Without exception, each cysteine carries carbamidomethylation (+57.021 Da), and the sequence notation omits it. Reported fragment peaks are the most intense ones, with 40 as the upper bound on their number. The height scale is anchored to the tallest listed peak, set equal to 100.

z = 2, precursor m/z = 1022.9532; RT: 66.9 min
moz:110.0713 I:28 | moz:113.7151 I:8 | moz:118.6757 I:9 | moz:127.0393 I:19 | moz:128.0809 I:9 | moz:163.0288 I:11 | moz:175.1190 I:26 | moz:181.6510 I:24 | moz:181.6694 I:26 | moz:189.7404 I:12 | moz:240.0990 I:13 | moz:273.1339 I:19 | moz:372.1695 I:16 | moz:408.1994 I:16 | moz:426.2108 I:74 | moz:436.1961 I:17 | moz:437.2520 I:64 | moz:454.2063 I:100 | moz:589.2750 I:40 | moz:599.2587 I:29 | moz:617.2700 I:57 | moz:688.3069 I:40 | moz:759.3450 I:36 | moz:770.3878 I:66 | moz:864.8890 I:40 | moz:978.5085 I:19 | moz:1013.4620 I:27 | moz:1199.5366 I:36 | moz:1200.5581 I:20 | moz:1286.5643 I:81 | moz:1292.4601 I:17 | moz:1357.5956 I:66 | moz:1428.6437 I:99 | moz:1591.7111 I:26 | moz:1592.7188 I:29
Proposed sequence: SGTAHYAASGEQDAFDYVR
Assignment confidence: confident
Other possibilities: nothing close
Theoretical neutral mass: 2043.8922 Da | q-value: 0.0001 | Source protein: Biotin-dependent acetyl-/propionyl-coenzyme A carboxylase beta5 subunit (accD5, P9WQH7) | Residues: 245-263 | Precursor neutral mass: 2043.892 Da
Ions assigned:
- 454.2063: b5
- 1428.6437: y13
- 1286.5643: y11
- 426.2108: a5
- 1357.5956: y12
- 770.3878: y6
- 437.2520: y3
- 617.2700: b6
- 688.3069: b7
- 589.2750: a6
- 864.8890: y15++
- 759.3450: b8
- 1199.5366: y10
- 599.2587: b6-H2O
- 1592.7188: y14 isotope
- 110.0713: immonium H
- 1013.4620: y8
- 1591.7111: y14
- 175.1190: y1
- 436.1961: b5-H2O
- 372.1695: AHY internal

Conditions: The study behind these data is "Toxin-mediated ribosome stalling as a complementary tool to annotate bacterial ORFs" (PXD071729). The sample was sourced from Mycobacterium tuberculosis H37Rv. Enzymatic digestion was performed using trypsin. Mass spectrometer: Orbitrap Eclipse.